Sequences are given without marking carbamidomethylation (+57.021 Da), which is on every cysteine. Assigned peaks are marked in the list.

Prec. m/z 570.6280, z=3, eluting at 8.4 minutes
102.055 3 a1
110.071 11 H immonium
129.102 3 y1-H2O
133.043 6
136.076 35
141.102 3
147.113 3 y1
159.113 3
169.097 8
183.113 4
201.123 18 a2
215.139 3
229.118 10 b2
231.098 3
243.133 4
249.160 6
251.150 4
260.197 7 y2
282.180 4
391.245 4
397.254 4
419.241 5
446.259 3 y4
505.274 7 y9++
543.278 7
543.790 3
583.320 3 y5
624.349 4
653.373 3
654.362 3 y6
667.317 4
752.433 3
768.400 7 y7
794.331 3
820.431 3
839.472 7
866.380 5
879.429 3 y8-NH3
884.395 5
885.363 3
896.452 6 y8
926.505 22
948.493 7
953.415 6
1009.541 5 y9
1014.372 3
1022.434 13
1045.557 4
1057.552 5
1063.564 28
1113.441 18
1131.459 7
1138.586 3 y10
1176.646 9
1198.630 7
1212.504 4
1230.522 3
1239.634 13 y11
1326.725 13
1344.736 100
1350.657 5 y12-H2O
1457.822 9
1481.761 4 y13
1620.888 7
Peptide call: EVLETELQNAHGELK (0.99)
PTMs: none | Chemical formula: C73H120N20O27 | Theoretical neutral mass: 1708.8632 Da | Precursor mass error: -0.6 ppm | Neutral mass: 1708.862 Da | Order taken from the database: E1-V2, L3-E4, G12-E13

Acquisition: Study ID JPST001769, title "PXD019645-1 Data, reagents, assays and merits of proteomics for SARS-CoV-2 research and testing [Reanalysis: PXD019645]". Enzyme: trypsin. Instrument of acquisition: Orbitrap Fusion Lumos.